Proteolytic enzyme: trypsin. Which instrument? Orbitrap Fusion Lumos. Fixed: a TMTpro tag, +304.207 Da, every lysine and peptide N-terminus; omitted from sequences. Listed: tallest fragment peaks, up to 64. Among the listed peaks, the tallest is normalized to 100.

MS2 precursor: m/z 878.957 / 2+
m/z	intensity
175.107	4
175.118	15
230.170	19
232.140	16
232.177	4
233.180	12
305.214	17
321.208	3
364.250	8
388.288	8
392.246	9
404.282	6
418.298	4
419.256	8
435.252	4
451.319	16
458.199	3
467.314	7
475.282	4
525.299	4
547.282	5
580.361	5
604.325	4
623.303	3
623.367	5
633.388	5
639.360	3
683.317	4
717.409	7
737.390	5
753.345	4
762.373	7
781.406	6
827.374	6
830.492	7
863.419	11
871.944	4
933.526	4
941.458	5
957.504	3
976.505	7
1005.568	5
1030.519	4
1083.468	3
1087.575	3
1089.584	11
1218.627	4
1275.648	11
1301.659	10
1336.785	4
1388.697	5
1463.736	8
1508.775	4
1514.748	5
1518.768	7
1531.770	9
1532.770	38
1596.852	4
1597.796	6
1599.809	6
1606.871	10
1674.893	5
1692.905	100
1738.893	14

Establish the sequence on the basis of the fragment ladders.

Given a precursor m/z of 878.957 and a charge of 2+, the neutral mass equals 1755.899 Da.

y series from the C-terminal end, starting value H2O + H+ (19.018):
y1 175.118: +156.100 = R
y2 232.140: +57.022 = G
y? 762.373: +530.233 = an unresolved gap
y? 863.419: +101.046 = T
y? 976.505: +113.086 = L/I
y? 1089.584: +113.079 = L/I
y? 1218.627: +129.043 = E
Taking the last y ion from MH+ leaves 538.28 = a gap that fits M(+15.99) + S, after taking off the terminal +304.21 (order open)

For the b series, read from the N-terminus and start from a proton (1.007):
b1 392.246: +391.239 = S with the terminal +304.21
b? 781.406: +389.160 = an unresolved gap

The complement of y 1218.627 lies 147.04 from b 392.246: M(+15.99)

Sequence with mass gaps: SM(+15.99)ELLT{530.233}GR. Leu and Ile weigh the same, so both are written L.

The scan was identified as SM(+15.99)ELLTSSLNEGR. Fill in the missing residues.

530.233: SSLNE, 530.234 by calculation
Total: 1755.900 Da calculated, 1755.899 Da from the precursor.

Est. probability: 99%
Peak assignments:
y1: 175.118
y2: 232.140
y7: 762.373
y8: 863.419
y9: 976.505
y10: 1089.584
y11: 1218.627
b1: 392.246
b4: 781.406
y4-NH3: 458.199
y12-CH4SO: 1301.659
b2-CH4SO: 475.282
b3-CH4SO: 604.325
b4-CH4SO: 717.409
b5-CH4SO: 830.492
a1: 364.250
whole tag: 305.214